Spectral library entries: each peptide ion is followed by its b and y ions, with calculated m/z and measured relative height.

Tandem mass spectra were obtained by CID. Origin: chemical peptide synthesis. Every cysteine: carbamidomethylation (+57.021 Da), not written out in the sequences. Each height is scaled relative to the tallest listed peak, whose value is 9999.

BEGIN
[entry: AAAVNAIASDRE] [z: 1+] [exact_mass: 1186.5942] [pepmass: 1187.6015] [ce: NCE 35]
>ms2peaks
1116.5643,493(y11) 1045.5272,2009(y10) 1040.5483,9999(b11)
974.4902,947(y9) 884.4472,494(b10) 875.4218,1107(y8)
769.4203,295(b9) 761.3788,2519(y7) 690.3417,1312(y6)
682.3882,630(b8) 611.3511,1295(b7) 577.2576,1041(y5)
506.2205,583(y4) 498.2671,1102(b6) 427.2299,424(b5)
419.1885,292(y3)
END

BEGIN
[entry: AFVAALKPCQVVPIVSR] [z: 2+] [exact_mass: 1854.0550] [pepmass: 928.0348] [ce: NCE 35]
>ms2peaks
1680.9506,53(b16) 1593.9186,165(b15) 1537.8883,117(y14)
1494.8501,71(b14) 1466.8512,164(y13) 1395.8141,407(y12)
1381.7661,56(b13) 1284.7133,858(b12) 1282.7300,1550(y11)
1185.6449,138(b11) 1154.6350,9999(y10) 1086.5764,60(b10)
1057.5823,177(y9) 958.5179,57(b9) 897.5516,397(y8)
892.5162,413(y16 2+) 818.9820,494(y15 2+) 798.4872,252(b8)
797.4629,312(b15 2+) 769.4930,510(y7) 769.4478,510(y14 2+)
733.9292,368(y13 2+) 701.4344,141(b7) 698.4106,122(y12 2+)
691.3867,40(b13 2+) 670.4246,308(y6) 642.8603,165(b12 2+)
641.8687,833(y11 2+) 593.3260,78(b11 2+) 577.8212,298(y10 2+)
573.3395,933(b6) 571.3562,1061(y5) 529.2948,165(y9 2+)
479.7626,11(b9 2+) 474.3035,410(y4) 460.2554,711(b5)
449.2794,15(y8 2+) 389.2183,344(b4) 361.2194,298(y3)
318.1812,174(b3) 262.1510,15(y2)
END

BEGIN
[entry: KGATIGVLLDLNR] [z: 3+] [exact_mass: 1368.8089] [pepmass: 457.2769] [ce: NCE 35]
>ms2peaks
968.5775,201(b10) 899.5309,2(y8) 853.5505,211(b9)
842.5094,29(y7) 743.4410,641(y6) 740.4665,4921(b8)
630.3569,5312(y5) 627.3824,5024(b7) 621.3643,71(y12 2+)
598.3559,469(b12 2+) 541.3344,1570(b11 2+) 528.3140,758(b6)
517.2729,9823(y4) 484.7924,3222(b10 2+) 471.2926,228(b5)
450.2691,94(y8 2+) 427.2789,9999(b9 2+) 421.7584,151(y7 2+)
402.2459,2524(y3) 372.2242,3029(y6 2+) 370.7369,5869(b8 2+)
358.2085,151(b4) 315.6821,3562(y5 2+) 314.1949,687(b7 2+)
289.1619,1279(y2) 264.6606,32(b6 2+) 259.1401,264(y4 2+)
257.1608,41(b3) 236.1499,4(b5 2+) 186.1237,8(b2)
175.1190,81(y1) 129.0840,17(b3 2+)
END

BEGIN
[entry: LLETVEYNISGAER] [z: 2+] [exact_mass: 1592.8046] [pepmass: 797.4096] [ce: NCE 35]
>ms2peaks
1419.7002,431(b13) 1367.6438,1056(y12) 1290.6576,490(b12)
1238.6012,1725(y11) 1219.6205,197(b11) 1162.5990,1963(b10)
1137.5535,1781(y10) 1075.5670,2208(b9) 1038.4851,9999(y9)
962.4829,559(b8) 909.4424,4167(y8) 848.4400,1041(b7)
746.3792,3706(y7) 740.8676,236(y13 2+) 685.3767,1174(b6)
684.3255,1828(y12 2+) 632.3362,1537(y6) 619.8042,96(y11 2+)
569.2804,77(y10 2+) 556.3341,2010(b5) 519.2521,5234(y5)
457.2657,510(b4) 455.2249,55(y8 2+) 432.2201,3684(y4)
375.1987,424(y3) 356.2180,479(b3) 304.1616,419(y2)
227.1754,110(b2)
END

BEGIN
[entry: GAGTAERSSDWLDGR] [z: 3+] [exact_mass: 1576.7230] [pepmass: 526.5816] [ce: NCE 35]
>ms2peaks
1220.5654,5(y10) 1118.4861,55(b11) 935.4218,81(y8)
932.4068,389(b10) 848.3897,42(y7) 817.3799,242(b9)
761.3577,505(y6) 760.8580,8(y14 2+) 730.3478,150(b8)
725.3395,9999(y13 2+) 702.3129,93(b14 2+) 696.8287,1083(y12 2+)
673.8022,1378(b13 2+) 646.3307,4397(y5) 646.3049,4397(y11 2+)
643.3158,86(b7) 616.2888,1929(b12 2+) 610.7864,1620(y10 2+)
559.7467,1780(b11 2+) 546.2651,987(y9 2+) 487.2147,195(b6)
468.2145,206(y8 2+) 466.7070,1276(b10 2+) 460.2514,2214(y4)
424.6985,149(y7 2+) 409.1936,401(b9 2+) 381.1825,413(y6 2+)
365.6776,93(b8 2+) 358.1721,316(b5) 347.1674,1924(y3)
323.6690,648(y5 2+) 322.1616,115(b7 2+) 287.1350,642(b4)
232.1404,1651(y2) 230.6293,102(y4 2+) 186.0873,149(b3)
175.1190,77(y1)
END

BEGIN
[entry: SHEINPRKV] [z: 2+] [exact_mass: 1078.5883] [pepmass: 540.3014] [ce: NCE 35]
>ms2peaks
855.5047,9999(y7) 834.4217,952(b7) 726.4621,6450(y6)
678.3206,321(b6) 613.3780,4943(y5) 581.2678,967(b5)
499.3351,3908(y4) 496.7854,3083(y8 2+) 481.7620,3664(b8 2+)
467.2249,2697(b4) 428.2560,1279(y7 2+) 417.7145,649(b7 2+)
402.2823,99(y3) 354.1408,5717(b3) 339.6639,68(b6 2+)
307.1927,64(y5 2+) 250.1712,108(y4 2+) 246.1812,595(y2)
234.1161,134(b4 2+) 225.0982,6601(b2)
END

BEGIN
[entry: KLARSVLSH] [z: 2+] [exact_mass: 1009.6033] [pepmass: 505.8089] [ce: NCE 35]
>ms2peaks
882.5156,1476(y8) 855.5411,9999(b8) 769.4315,6137(y7)
768.5090,8412(b7) 698.3944,425(y6) 655.4250,3393(b6)
556.3566,373(b5) 542.2933,567(y5) 469.3245,1537(b4)
455.2613,238(y4) 441.7614,6659(y8 2+) 385.2194,1944(y7 2+)
384.7581,1944(b7 2+) 356.1928,1466(y3) 349.7008,652(y6 2+)
328.2161,426(b6 2+) 313.2234,283(b3) 243.1088,4377(y2)
242.1863,314(b2) 235.1659,328(b4 2+) 228.1343,269(y4 2+)
156.0768,7138(y1)
END

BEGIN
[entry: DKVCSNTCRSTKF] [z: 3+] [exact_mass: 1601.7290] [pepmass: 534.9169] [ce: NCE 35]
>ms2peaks
1309.5624,22(b11) 1260.5460,10(y10) 1208.5146,7(b10)
1121.4827,26(b9) 1100.5153,182(y9) 1013.4833,63(y8)
965.3815,94(b8) 899.4404,174(y7) 805.3509,53(b7)
798.3927,260(y6) 744.3583,170(y12 2+) 719.3323,4611(b12 2+)
704.3032,153(b6) 680.3109,9999(y11 2+) 655.2848,1067(b11 2+)
630.7766,6904(y10 2+) 604.7610,361(b10 2+) 590.2603,225(b5)
561.2449,288(b9 2+) 550.7613,944(y9 2+) 507.2453,334(y8 2+)
503.2282,611(b4) 483.1944,77(b8 2+) 482.2609,223(y4)
450.2238,272(y7 2+) 403.1791,277(b7 2+) 399.7000,202(y6 2+)
395.2289,100(y3) 352.6552,26(b6 2+) 343.1976,1324(b3)
319.6847,51(y5 2+) 294.1812,254(y2) 252.1178,29(b4 2+)
244.1292,1288(b2) 198.1181,197(y3 2+) 172.1024,4(b3 2+)
166.0863,824(y1)
END

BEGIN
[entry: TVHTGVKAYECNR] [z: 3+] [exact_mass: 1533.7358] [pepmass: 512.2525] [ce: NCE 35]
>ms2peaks
1096.5204,80(y9) 1039.4989,29(y8) 940.4305,58(y7)
812.3356,651(y6) 794.4519,86(b8) 741.2985,930(y5)
723.4148,355(b7) 717.3513,80(y12 2+) 680.8193,119(b12 2+)
667.8171,9999(y11 2+) 623.7979,40(b11 2+) 599.2877,5828(y10 2+)
595.3198,393(b6) 578.2351,1179(y4) 548.7639,2027(y9 2+)
543.7825,226(b10 2+) 496.2514,154(b5) 479.2613,551(b9 2+)
470.7189,650(y7 2+) 449.1925,919(y3) 406.6714,485(y6 2+)
397.7296,474(b8 2+) 371.1529,378(y5 2+) 338.1823,1475(b3)
298.1635,192(b6 2+) 289.6212,128(y4 2+) 289.1619,276(y2)
220.1186,32(b4 2+) 201.1234,719(b2) 175.1190,93(y1)
END

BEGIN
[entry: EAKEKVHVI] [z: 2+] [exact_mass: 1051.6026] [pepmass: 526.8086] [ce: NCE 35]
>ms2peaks
923.5673,164(y8) 921.5153,106(b8) 852.5302,409(y7)
822.4468,1219(b7) 724.4352,2151(y6) 685.3879,432(b6)
595.3926,1846(y5) 586.3195,142(b5) 467.2976,939(y4)
462.2873,7953(y8 2+) 461.2613,9999(b8 2+) 458.2245,646(b4)
426.7687,4379(y7 2+) 411.7271,665(b7 2+) 368.2292,1577(y3)
329.1819,192(b3) 298.2000,15(y5 2+) 234.1525,37(y4 2+)
231.1703,1570(y2) 201.0870,68(b2)
END

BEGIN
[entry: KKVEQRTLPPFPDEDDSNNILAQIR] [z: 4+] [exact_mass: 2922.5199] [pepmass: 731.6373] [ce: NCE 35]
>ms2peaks
1599.7609,4(y14) 1398.2197,2(y24 2+) 1375.2114,2(b24 2+)
1334.1722,26(y23 2+) 1324.7736,30(b11) 1318.6694,20(b23 2+)
1284.6381,12(y22 2+) 1258.6385,31(y11) 1254.6401,59(b22 2+)
1177.7052,29(b10) 1162.5795,562(b20 2+) 1143.6117,45(y10)
1106.0375,1474(b19 2+) 1080.6523,41(b9) 1049.0160,367(b18 2+)
1028.5847,189(y9) 1027.5131,84(y18 2+) 991.9945,298(b17 2+)
983.5997,421(b8) 970.9711,146(y17 2+) 948.4785,700(b16 2+)
941.5527,208(y8) 932.4822,368(y24 3+) 922.4447,107(y16 2+)
917.1434,2785(b24 3+) 890.9650,361(b15 2+) 889.7839,184(y23 3+)
879.4487,1893(b23 3+) 873.9183,421(y15 2+) 870.5156,297(b7)
836.7625,2146(b22 3+) 833.4516,341(b14 2+) 827.5098,574(y7)
813.7469,9999(y21 3+) 800.3841,239(y14 2+) 769.4679,2949(b6)
751.8577,115(y13 2+) 713.4669,2066(y6) 711.4168,717(b12 2+)
699.6797,1402(b18 3+) 694.3442,511(y12 2+) 662.8904,1252(b11 2+)
632.6548,229(b16 3+) 613.3668,191(b5) 600.3828,9643(y5)
594.3124,177(b15 3+) 589.3562,115(b10 2+) 572.3094,196(y10 2+)
555.9702,143(b14 3+) 514.7960,177(y9 2+) 492.3035,330(b8 2+)
487.2987,3696(y4) 485.3082,136(b4) 474.6136,105(b12 3+)
471.2800,188(y8 2+) 442.2627,50(b11 3+) 416.2616,941(y3)
414.2585,88(y7 2+) 393.2399,49(b10 3+) 385.2376,60(b6 2+)
360.8890,37(b9 3+) 357.2371,128(y6 2+) 356.2656,47(b3)
328.5381,41(b8 3+) 307.1870,10(b5 2+) 300.6950,198(y5 2+)
290.8434,18(b7 3+) 288.2030,365(y2) 257.1972,22(b2)
257.1608,22(b6 3+) 244.1530,43(y4 2+) 243.1577,28(b4 2+)
205.1271,3(b5 3+)
END